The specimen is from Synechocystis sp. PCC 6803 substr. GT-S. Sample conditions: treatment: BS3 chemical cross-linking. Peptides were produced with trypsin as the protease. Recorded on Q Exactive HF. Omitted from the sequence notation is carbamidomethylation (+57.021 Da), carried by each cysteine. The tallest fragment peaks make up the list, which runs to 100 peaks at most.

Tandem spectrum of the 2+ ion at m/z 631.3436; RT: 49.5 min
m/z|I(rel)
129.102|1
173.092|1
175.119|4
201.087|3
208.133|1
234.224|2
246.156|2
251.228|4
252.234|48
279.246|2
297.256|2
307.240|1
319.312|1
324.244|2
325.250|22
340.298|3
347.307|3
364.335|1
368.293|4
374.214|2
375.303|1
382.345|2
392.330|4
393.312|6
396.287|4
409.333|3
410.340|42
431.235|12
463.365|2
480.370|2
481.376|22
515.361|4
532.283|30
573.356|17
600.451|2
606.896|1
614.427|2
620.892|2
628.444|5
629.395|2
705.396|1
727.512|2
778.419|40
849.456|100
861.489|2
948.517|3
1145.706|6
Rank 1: AEISGVLVQSMK
P(correct): 90%
PTMs: none; Mass error: -1.7 ppm; Bond coverage: 4 of 11; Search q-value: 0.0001; From protein: Slr1768 protein (slr1768, P73049); Observed mass: 1260.673 Da; Order not shown by the fragments: A1-E2, G5-V6, L7-K12
Explained peaks:
129.10: y1-H2O
173.09: a2
201.09: b2
705.40: y6
861.49: y8
948.52: y9